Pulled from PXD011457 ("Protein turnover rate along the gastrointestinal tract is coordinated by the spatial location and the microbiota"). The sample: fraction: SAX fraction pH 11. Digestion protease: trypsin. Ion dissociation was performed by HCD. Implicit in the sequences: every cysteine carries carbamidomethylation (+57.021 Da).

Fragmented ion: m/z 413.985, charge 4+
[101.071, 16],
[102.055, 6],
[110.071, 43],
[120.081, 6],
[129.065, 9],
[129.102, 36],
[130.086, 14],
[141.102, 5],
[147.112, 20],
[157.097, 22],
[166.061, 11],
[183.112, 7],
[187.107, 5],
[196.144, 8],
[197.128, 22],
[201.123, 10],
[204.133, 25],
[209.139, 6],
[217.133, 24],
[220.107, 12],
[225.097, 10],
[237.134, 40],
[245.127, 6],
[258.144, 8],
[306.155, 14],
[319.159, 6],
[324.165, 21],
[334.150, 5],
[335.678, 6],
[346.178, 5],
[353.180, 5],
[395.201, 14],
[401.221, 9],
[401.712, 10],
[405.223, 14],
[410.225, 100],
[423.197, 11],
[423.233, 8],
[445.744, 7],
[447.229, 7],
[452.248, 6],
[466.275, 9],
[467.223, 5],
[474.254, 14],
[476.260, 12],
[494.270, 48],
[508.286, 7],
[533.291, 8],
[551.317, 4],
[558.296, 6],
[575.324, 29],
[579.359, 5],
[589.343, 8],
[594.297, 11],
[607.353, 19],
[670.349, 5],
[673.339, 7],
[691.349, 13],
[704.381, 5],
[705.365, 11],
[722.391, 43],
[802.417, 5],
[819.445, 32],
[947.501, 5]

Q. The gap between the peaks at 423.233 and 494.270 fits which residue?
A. Between the peaks lies a gap of 71.037, matching alanine (A), for which the residue mass is 71.037.

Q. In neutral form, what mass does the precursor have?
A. It comes to 1651.911 Da, via (m/z − 1.00728) × 4.

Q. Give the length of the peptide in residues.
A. Number of residues: 16.

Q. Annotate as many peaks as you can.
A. 101.071 = immonium Q; 110.071 = immonium H; 120.081 = immonium F; 129.065 = GA internal; 129.102 = y1-H2O; 130.086 = y1-NH3; 147.112 = y1; 157.097 = VG internal; 187.107 = SV internal; 209.139 = a2; 217.133 = PF-CO internal; 225.097 = HS internal; 237.134 = b2; 245.127 = PF internal; 258.144 = y2-NH3; 306.155 = b3-H2O; 324.165 = b3; 395.201 = HSVA internal; 401.221 = y7-H2O++; 401.712 = y7-NH3++; 405.223 = b4-H2O; 410.225 = y7++; 423.233 = b4; 445.744 = y8++; 466.275 = a5; 474.254 = y9++; 476.260 = b5-H2O; 494.270 = b5; 558.296 = y5-NH3; 575.324 = y5; 579.359 = a6; 589.343 = b6-H2O; 607.353 = b6; 673.339 = PFSRGQ internal; 704.381 = y6-H2O; 705.365 = y6-NH3; 722.391 = y6; 802.417 = y7-NH3; 819.445 = y7; 947.501 = y9

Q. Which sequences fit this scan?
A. VHSVAIVGAPFSRGQK 99%